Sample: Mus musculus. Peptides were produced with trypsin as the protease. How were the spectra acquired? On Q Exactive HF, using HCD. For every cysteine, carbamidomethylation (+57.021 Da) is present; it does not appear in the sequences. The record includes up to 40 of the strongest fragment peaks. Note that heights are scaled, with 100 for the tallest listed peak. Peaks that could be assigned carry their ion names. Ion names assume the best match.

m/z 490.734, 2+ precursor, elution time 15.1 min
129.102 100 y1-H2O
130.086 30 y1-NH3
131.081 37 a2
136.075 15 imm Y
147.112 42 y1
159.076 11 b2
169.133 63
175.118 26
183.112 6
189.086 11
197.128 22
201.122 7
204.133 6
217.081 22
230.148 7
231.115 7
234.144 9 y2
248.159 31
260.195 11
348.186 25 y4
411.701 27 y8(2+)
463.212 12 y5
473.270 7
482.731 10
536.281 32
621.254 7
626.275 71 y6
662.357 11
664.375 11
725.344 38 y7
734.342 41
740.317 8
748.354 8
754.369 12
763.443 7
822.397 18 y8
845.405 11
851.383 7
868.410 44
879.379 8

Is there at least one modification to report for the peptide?
Nope.

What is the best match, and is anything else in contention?
#1 SAPVYDGGSK (very high, 99%)

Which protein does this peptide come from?
Titin (Ttn, A2ASS6), residues 30749 to 30758.